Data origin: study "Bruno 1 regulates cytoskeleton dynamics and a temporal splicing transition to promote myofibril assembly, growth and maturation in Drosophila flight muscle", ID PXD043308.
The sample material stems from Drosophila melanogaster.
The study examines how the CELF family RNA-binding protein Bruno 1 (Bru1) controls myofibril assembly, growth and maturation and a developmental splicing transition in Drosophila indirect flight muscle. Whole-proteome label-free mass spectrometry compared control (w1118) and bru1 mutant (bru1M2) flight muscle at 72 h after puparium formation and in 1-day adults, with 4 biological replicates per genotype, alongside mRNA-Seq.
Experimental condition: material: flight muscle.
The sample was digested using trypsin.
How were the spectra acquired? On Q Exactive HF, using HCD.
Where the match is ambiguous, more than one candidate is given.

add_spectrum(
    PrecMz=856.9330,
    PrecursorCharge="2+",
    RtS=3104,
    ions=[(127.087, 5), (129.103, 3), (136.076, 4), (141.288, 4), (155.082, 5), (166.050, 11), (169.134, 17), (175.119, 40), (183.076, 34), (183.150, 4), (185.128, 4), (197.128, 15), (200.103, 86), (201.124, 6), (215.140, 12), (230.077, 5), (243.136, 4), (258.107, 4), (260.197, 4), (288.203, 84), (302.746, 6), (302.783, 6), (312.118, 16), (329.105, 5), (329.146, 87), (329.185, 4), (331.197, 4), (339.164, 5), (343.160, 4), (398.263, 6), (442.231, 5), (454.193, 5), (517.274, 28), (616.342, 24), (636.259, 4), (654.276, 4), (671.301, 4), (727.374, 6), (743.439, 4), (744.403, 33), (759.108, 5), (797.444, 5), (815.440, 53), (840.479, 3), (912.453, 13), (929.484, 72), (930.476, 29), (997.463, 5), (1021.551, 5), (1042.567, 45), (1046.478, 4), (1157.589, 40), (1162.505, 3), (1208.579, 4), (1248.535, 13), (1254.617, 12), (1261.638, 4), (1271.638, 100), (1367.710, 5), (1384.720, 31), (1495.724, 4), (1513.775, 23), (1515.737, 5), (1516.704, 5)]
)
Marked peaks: y(1) (175.119), y(2) (288.203), y(4) (517.274), y(5) (616.342), y(6) (744.403), y(7) (815.440), y(8) (929.484), y(9) (1042.567), y(10) (1157.589), y(11) (1271.638), y(12) (1384.720), y(13) (1513.775), b(2) (200.103), b(3) (329.146), b(4) (442.231), b(6) (671.301), y(6)-NH3 (727.374), y(8)-NH3 (912.453), y(11)-NH3 (1254.617), b(2)-NH3 (183.076), b(3)-NH3 (312.118), b(6)-NH3 (654.276), EI-CO internal (215.140), ND internal (230.077), EI internal (243.136), QE internal (258.107), IND internal (343.160)
Proposed peptides: {"AQEINDLNAQVNDLR": "very strong, 99%"}
Chemical formula: C70H117N23O27
Calculated monoisotopic mass: 1711.8489 Da
Backbone bonds with an ion: 12 of 14
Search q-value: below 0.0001
Source protein: Isoform 7 of Troponin I (wupA, P36188-8)
Protein positions: 121-135
Observed mass: 1711.851 Da
Residues whose order the peaks leave open: A1-Q2, N12-D13